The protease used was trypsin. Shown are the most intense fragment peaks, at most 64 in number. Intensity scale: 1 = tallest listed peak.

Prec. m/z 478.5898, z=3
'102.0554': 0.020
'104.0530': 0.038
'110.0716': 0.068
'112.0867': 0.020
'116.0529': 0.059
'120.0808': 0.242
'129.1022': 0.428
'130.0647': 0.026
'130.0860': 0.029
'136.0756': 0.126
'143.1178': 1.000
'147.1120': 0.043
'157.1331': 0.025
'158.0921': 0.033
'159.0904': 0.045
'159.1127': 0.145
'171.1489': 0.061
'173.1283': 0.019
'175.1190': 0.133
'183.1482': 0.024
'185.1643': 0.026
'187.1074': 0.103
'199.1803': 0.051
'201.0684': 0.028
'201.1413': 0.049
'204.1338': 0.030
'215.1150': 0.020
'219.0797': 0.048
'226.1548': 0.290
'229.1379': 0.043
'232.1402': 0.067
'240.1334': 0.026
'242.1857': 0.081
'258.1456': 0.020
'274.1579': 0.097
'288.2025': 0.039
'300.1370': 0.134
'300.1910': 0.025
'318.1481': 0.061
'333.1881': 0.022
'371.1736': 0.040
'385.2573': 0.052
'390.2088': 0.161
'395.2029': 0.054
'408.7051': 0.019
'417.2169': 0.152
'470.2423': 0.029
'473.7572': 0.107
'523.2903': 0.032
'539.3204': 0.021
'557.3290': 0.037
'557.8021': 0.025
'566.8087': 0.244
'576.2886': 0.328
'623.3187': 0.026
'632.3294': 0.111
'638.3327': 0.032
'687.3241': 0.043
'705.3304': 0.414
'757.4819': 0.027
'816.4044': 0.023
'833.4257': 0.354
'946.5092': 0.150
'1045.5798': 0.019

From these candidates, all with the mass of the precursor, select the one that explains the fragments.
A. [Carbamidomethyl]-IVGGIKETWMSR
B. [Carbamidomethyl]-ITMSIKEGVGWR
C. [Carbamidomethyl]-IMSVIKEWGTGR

Answer: C
b and y ions matched: 2 for A, 2 for B and 14 for C.

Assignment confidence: 90%
Peak labels: y1 = 175.1190; y2 = 232.1402; y3 = 333.1881; y4 = 390.2088; y5 = 576.2886; y6 = 705.3304; y7 = 833.4257; y7(2+) = 417.2169; y8 = 946.5092; y8(2+) = 473.7572; y9 = 1045.5798; y9(2+) = 523.2903; y10(2+) = 566.8087; y11(2+) = 632.3294; y1-17 = 158.0921; y2-17 = 215.1150; y6-18 = 687.3241; y7-17 = 816.4044; y7-17(2+) = 408.7051; y10-18(2+) = 557.8021; y11-18(2+) = 623.3187; b3-18 = 371.1736; b4-18 = 470.2423; a1 = 143.1178; a2 = 274.1579; int(SV-28) = 159.1127; int(SV) = 187.1074; int(MS-18) = 201.0684; int(MS) = 219.0797; int(KE-18) = 240.1334; int(IK) = 242.1857; int(KE) = 258.1456; int(MSV-18) = 300.1370; int(SVI) = 300.1910; int(MSV) = 318.1481; immonium E = 102.0554; immonium M = 104.0530; immonium R-17 = 112.0867; immonium W = 159.0904